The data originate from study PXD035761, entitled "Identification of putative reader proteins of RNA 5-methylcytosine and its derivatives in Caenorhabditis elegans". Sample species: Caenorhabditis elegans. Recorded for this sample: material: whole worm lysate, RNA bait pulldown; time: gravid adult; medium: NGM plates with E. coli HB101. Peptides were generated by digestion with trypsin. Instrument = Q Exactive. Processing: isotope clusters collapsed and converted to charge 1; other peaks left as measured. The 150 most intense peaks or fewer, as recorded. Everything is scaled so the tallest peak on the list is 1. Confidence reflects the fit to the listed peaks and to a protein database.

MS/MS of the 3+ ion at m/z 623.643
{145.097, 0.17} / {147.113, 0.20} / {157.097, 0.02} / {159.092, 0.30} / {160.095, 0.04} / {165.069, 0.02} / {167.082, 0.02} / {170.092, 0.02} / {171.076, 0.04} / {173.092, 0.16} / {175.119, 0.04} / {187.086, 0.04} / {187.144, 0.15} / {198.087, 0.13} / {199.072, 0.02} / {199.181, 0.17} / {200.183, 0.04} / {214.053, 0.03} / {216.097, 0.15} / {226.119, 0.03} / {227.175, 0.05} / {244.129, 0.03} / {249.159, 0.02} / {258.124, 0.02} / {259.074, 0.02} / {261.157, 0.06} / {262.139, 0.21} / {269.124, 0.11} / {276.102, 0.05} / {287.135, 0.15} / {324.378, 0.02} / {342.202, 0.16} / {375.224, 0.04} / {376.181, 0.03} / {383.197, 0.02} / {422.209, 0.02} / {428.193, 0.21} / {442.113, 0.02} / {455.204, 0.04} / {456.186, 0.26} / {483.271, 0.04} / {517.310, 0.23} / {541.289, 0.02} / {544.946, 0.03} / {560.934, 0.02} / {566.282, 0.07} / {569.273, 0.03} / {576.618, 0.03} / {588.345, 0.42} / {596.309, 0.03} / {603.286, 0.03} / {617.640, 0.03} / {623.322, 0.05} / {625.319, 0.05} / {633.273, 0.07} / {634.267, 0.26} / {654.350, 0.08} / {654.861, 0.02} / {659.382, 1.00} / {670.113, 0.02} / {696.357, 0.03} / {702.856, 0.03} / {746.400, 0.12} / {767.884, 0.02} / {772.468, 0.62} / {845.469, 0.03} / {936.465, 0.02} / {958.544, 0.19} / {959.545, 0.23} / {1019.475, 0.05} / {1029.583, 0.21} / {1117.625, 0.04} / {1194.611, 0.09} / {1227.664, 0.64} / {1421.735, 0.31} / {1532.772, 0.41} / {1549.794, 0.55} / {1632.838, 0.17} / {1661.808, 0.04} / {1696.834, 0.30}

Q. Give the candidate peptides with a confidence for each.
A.
1. ATM(+15.99)QNLNDRLASYLDK - 99%

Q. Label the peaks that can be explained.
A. 145.097: a2, 147.113: y1, 173.092: b2, 244.129: y2-H2O, 262.139: y2, 375.224: y3, 483.271: y8²⁺, 566.282: y14³⁺, 617.640: parent-H2O³⁺, 625.319: y5, 654.350: y11²⁺, 696.357: y6, 702.856: y12-NH3²⁺, 1194.611: y10, 1421.735: y12, 1532.772: y13-NH3, 1549.794: y13, 1632.838: y14-CH4SO, 1696.834: y14